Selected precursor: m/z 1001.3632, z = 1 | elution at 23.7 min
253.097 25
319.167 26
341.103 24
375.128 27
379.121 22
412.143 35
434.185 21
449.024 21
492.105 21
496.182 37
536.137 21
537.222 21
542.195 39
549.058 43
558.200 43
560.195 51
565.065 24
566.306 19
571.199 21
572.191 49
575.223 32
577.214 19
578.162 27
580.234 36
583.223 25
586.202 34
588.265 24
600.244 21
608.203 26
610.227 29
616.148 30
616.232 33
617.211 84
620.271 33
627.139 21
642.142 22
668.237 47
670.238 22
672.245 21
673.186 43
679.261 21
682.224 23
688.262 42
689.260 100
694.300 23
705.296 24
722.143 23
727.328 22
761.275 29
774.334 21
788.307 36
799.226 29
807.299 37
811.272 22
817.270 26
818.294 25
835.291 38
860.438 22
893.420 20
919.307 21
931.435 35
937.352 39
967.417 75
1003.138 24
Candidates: {"EFDNAGAMM[+15.9949]": "85%", "EFDNAGAM[+15.9949]M": "15%"}
These differ only in where the modification sits.
Mods: oxidation on M9; Elemental formula: C40H60N10O16S2; Share of listed intensity explained: 17%; Bonds covered: 4 of 8; Measured neutral mass: 1000.356 Da
Labelled peaks (best match): 617.211 [b6-NH3+]; 560.195 [b5-NH3+]; 688.262 [b7-NH3+]; 496.182 [y5+]; 616.232 [b6-H2O+]; 610.227 [y6+]; 818.294 [b8-H2O+]; 705.296 [b7+]; 577.214 [b5+]

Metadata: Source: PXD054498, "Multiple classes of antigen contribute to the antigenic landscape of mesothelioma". The specimen is from Homo sapiens. No digest: the peptides were measured without adding a protease. What were the spectra measured on? Bruker Daltonics timsTOF series.